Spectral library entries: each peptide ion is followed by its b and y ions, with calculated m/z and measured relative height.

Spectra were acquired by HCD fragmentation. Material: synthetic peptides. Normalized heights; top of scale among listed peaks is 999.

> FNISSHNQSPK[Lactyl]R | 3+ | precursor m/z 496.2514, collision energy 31
- 175.119 | 513 <y1>;
- 236.648 | 94 <y3²⁺>;
- 262.119 | 991 <b2>;
- 343.666 | 8 <b6²⁺>;
- 344.193 | 13 <y5²⁺>;
- 375.203 | 96 <b3>;
- 375.235 | 41 <y2>;
- 400.688 | 19 <b7²⁺>;
- 469.744 | 527 <y7²⁺>;
- 472.288 | 820 <y3>;
- 513.260 | 500 <y8²⁺>;
- 556.776 | 818 <y9²⁺>;
- 559.320 | 378 <y4>;
- 613.318 | 999 <y10²⁺>;
- 670.339 | 537 <y11²⁺>;
- 687.378 | 451 <y5>;
- 801.421 | 619 <y6>;
- 938.480 | 97 <y7>;
- 1015.459 | 5 <b9>;
- 1025.512 | 106 <y8>;
- 1112.544 | 107 <y9>

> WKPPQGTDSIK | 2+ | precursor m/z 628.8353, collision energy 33
- 147.113 | 112 <y1>;
- 260.197 | 10 <y2>;
- 315.182 | 74 <b2>;
- 347.229 | 46 <y3>;
- 398.211 | 9 <b7²⁺>;
- 412.234 | 8 <b3>;
- 423.222 | 155 <y8²⁺>;
- 471.748 | 701 <y9²⁺>;
- 535.796 | 13 <y10²⁺>;
- 563.304 | 16 <y5>;
- 620.325 | 68 <y6>;
- 748.384 | 34 <y7>;
- 795.415 | 20 <b7>;
- 845.436 | 200 <y8>;
- 942.489 | 999 <y9>;
- 1110.558 | 8 <b10>

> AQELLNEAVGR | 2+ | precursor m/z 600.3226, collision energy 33
- 175.119 | 111 <y1>;
- 200.103 | 539 <b2>;
- 232.140 | 158 <y2>;
- 323.169 | 8 <y6²⁺>;
- 329.146 | 375 <b3>;
- 331.209 | 60 <y3>;
- 402.246 | 190 <y4>;
- 442.230 | 97 <b4>;
- 531.289 | 151 <y5>;
- 645.331 | 599 <y6>;
- 758.416 | 700 <y7>;
- 869.436 | 11 <b8>;
- 871.500 | 537 <y8>;
- 1000.542 | 999 <y9>

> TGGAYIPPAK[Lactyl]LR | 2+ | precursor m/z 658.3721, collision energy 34
- 159.076 | 14 <b2>;
- 175.119 | 254 <y1>;
- 216.098 | 112 <b3>;
- 287.135 | 155 <b4>;
- 288.203 | 23 <y2>;
- 377.235 | 62 <y6²⁺>;
- 450.198 | 128 <b5>;
- 559.356 | 10 <y4>;
- 563.282 | 32 <b6>;
- 656.409 | 60 <y5>;
- 753.462 | 999 <y6>;
- 866.546 | 117 <y7>;
- 1029.609 | 104 <y8>

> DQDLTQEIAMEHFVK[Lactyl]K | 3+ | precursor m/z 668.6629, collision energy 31
- 147.113 | 241 <y1>;
- 244.093 | 373 <b2>;
- 347.229 | 318 <y2>;
- 359.120 | 999 <b3>;
- 365.716 | 86 <y5²⁺>;
- 446.297 | 76 <y3>;
- 472.204 | 70 <b4>;
- 495.758 | 108 <y7²⁺>;
- 531.276 | 182 <y8²⁺>;
- 593.366 | 165 <y4>;
- 652.339 | 48 <y10²⁺>;
- 716.369 | 155 <y11²⁺>;
- 730.425 | 150 <y5>;
- 766.893 | 103 <y12²⁺>;
- 823.435 | 287 <y13²⁺>;
- 859.467 | 221 <y6>;
- 880.948 | 184 <y14²⁺>;
- 929.438 | 70 <b15²⁺>;
- 943.437 | 6 <b8>;
- 990.508 | 143 <y7>;
- 1061.545 | 413 <y8>;
- 1174.629 | 76 <y9>;
- 1303.672 | 169 <y10>;
- 1431.730 | 37 <y11>

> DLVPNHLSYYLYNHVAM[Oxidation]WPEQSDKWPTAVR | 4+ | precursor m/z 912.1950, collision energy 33
- 175.119 | 159 <y1>;
- 229.118 | 772 <b2>;
- 272.166 | 95 <y5²⁺>;
- 328.187 | 90 <b3>;
- 345.224 | 44 <y3>;
- 429.253 | 72 <y7²⁺>;
- 446.272 | 50 <y4>;
- 530.283 | 27 <y9²⁺>;
- 543.325 | 999 <y5>;
- 577.283 | 35 <b14³⁺>;
- 594.312 | 59 <y10²⁺>;
- 676.341 | 77 <b6>;
- 707.360 | 325 <y12²⁺>;
- 729.404 | 405 <y6>;
- 789.425 | 34 <b7>;
- 800.399 | 106 <y13²⁺>;
- 857.499 | 196 <y7>;
- 865.420 | 44 <b14²⁺>;
- 873.917 | 63 <y14²⁺>;
- 909.436 | 153 <y15²⁺>;
- 953.118 | 53 <y23³⁺>;
- 958.970 | 120 <y16²⁺>;
- 972.526 | 150 <y8>;
- 1023.991 | 78 <b17²⁺>;
- 1027.499 | 60 <y17²⁺>;
- 1036.499 | 60 <y25³⁺>;
- 1039.521 | 40 <b9>;
- 1059.558 | 161 <y9>;
- 1084.521 | 53 <y18²⁺>;
- 1106.865 | 39 <y27³⁺>;
- 1117.030 | 73 <b18²⁺>;
- 1166.052 | 40 <y19²⁺>;
- 1187.617 | 98 <y10>;
- 1202.584 | 92 <b10>;
- 1222.594 | 41 <y20²⁺>;
- 1315.668 | 81 <b11>;
- 1316.659 | 118 <y11>;
- 1385.658 | 37 <y22²⁺>;
- 1413.712 | 379 <y12>;
- 1429.174 | 101 <y23²⁺>;
- 1592.774 | 59 <b13>;
- 1599.791 | 66 <y13>;
- 1817.864 | 52 <y15>

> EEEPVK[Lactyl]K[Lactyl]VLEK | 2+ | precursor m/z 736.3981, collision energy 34
- 147.113 | 333 <y1>;
- 259.092 | 399 <b2>;
- 276.155 | 240 <y2>;
- 388.135 | 75 <b3>;
- 389.239 | 324 <y3>;
- 444.774 | 47 <y6²⁺>;
- 488.308 | 277 <y4>;
- 494.308 | 66 <y7²⁺>;
- 542.834 | 932 <y8²⁺>;
- 688.424 | 532 <y5>;
- 888.540 | 792 <y6>;
- 987.608 | 257 <y7>;
- 1084.661 | 999 <y8>;
- 1213.704 | 145 <y9>